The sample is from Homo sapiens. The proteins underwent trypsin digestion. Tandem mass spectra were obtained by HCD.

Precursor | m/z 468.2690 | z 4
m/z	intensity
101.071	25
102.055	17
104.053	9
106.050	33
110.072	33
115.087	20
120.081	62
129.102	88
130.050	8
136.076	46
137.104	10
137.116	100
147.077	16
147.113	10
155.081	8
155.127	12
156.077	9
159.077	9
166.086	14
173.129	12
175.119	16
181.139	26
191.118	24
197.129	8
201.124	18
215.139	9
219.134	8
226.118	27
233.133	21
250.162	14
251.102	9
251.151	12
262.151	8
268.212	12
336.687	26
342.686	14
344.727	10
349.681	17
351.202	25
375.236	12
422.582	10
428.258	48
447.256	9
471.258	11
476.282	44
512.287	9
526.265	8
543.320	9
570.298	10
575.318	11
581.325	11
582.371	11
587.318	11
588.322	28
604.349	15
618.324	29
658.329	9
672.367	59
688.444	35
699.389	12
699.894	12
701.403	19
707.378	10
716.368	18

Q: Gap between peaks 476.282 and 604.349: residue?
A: The gap is 128.067, which matches glutamine (Q), residue mass 128.059.

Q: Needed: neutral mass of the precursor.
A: The calculation (m/z − 1.00728) × 4 returns 1869.047 Da.

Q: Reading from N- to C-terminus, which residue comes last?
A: R = arginine.

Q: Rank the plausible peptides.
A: {"KDTKDSRPKLPQTLSR": "near certain"}

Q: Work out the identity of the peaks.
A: 428.258 [y(11)^3+] | 476.282 [y(4)] | 226.118 [b(2)-H2O] | 101.071 [immonium Q] | 351.202 [y(6)^2+] | 701.403 [y(6)] | 175.119 [y(1)] | 604.349 [y(5)] | 342.686 [y(6)-NH3^2+] | 375.236 [y(3)] | 699.894 [y(12)^2+ isotope] | 699.389 [y(12)^2+] | 587.318 [y(5)-NH3] | 581.325 [y(15)^3+] | 262.151 [y(2)]

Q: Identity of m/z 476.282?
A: Assignment for m/z 476.282: y(4), i.e. the last 4 residues (TLSR), charge 1+.

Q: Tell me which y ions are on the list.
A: y1, y2, y3, y4, y5, y6, y11, y12 and y15.